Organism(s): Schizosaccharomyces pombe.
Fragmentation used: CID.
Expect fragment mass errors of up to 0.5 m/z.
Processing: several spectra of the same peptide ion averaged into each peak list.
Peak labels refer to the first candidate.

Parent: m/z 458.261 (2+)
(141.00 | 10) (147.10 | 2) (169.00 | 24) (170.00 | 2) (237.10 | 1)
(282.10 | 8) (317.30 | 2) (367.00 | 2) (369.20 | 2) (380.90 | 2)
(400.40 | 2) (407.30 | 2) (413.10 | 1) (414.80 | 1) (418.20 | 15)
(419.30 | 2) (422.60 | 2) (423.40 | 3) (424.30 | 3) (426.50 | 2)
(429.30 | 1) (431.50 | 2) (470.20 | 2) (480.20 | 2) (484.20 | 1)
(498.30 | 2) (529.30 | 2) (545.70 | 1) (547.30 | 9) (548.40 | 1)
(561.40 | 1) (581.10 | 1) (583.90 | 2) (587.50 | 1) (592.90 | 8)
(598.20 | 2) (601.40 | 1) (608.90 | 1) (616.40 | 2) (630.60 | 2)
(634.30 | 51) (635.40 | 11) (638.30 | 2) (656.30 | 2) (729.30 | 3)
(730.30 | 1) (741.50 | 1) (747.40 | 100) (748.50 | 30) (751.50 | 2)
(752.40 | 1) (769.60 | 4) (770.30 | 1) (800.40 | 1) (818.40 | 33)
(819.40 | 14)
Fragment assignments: 147.10 is y1 +K, 418.20 is y4 +TGI, 547.30 is y5 +E, 634.30 is y6 +S, 747.40 is y7 +L, 818.40 is y8 +A, 169.00 is b2 +PA, 282.10 is b3 +L, 369.20 is b4 +S, 498.30 is b5 +E, 529.30 is y5-H2O, 729.30 is y7-H2O, 751.50 is b8-H2O, 141.00 is a2, 419.30 is y4 13C, 548.40 is y5 13C, 635.40 is y6 13C, 730.30 is y7-H2O 13C, 748.50 is y7 13C, 752.40 is b8-H2O 13C, 819.40 is y8 13C
Match: PALSETGIK
Posterior probability: 0.99
Mods: none
Formula: C40H70N10O14
Monoisotopic mass: 914.5073 Da
Share of listed intensity explained: 83%
Bonds covered: 6 of 8
Residues whose order the peaks leave open: T6-I8